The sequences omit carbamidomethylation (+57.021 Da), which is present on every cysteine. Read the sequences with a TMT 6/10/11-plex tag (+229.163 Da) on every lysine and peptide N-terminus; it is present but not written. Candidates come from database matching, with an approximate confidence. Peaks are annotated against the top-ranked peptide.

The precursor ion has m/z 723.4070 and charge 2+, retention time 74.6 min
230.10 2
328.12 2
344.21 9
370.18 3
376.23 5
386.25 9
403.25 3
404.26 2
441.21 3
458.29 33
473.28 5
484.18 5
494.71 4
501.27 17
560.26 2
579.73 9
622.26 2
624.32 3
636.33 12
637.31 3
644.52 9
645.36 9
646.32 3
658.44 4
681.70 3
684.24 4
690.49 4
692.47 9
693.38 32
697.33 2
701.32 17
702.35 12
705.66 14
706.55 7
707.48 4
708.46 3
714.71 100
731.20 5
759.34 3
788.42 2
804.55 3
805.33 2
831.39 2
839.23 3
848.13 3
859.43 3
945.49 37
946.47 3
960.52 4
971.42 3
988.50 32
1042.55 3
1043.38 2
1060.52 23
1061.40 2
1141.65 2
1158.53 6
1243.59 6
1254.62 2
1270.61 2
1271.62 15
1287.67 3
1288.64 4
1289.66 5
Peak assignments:
458.29,y4
658.44,y6
759.34,y7
945.49,y8
1060.52,y9
386.25,b1
501.27,b2
788.42,b4
859.43,b5
988.50,b6
1158.53,b8
579.73,b8++
1271.62,b9
636.33,b9++
328.12,y3-NH3
441.21,y4-NH3
1042.55,y9-H2O
484.18,b2-NH3
971.42,b6-NH3
1141.65,b8-NH3
1254.62,b9-NH3
960.52,a6
714.71,parent-H2O++
946.47,y8 isotope
1061.40,y9 isotope
Sequence: RDWTAELGIR
Posterior probability: 99%
Lower-ranked matches: none
Elemental formula: C61[13C]4H105N18[15N]O18 | Theoretical neutral mass: 1444.7990 Da | Matched intensity: 61% | Bonds covered: 8 of 9 | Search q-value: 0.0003 | Source protein: Ubiquitin-conjugating enzyme E2 S (UBE2S, Q16763) | Residues: 101-110 | Precursor neutral mass: 1444.799 Da | Residues whose order the peaks leave open: L7-G8

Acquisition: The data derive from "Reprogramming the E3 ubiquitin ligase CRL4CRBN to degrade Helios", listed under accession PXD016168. Material from Homo sapiens was analysed. Protease: trypsin. These are CID spectra acquired on Orbitrap Fusion Lumos. Fragment tolerance: 0.5 m/z.